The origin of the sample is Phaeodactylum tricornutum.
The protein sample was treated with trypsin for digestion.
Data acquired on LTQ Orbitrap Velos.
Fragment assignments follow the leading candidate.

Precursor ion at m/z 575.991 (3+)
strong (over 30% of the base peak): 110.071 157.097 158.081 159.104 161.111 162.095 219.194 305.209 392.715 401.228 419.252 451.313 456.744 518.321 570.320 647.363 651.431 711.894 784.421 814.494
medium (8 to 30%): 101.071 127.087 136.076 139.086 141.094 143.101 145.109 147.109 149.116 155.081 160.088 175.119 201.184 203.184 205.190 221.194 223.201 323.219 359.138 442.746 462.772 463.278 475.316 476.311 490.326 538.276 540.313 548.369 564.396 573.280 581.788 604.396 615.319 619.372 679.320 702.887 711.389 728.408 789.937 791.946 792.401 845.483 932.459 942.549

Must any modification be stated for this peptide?
The answer is yes: an iTRAQ 8-plex tag on the N-terminus and an iTRAQ 8-plex tag on K9.

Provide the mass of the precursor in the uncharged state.
The calculation (m/z − 1.00728) × 3 returns 1724.951 Da.

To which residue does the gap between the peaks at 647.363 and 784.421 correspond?
The residue matching the gap of 137.058 is histidine (H), residue mass 137.059.

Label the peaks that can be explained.
451.313 y1 +K[+304.2054], 564.396 y2 +L, 651.431 y3 +S, 814.494 y4 +Y, 942.549 y5 +Q, 540.313 y6++ +H, 419.252 b1 +[+304.2054]-N, 518.321 b2 +V, 647.363 b3 +E, 784.421 b4 +H, 392.715 b4++, 456.744 b5++ +Q, 538.276 b6++ +Y, 581.788 b7++ +S, 462.772 y5-H2O++, 573.280 b7-NH3++, 490.326 a2, 619.372 a3, 570.320 p-NH3+++, 101.071 imm(Q), 110.071 imm(H), 136.076 imm(Y), 305.209 tag ion

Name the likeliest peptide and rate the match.
[+304.2054]-NVEHQYSLK[+304.2054]
Match confidence: near certain

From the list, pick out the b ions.
b1, b2, b3, b4, b5, b6 and b7.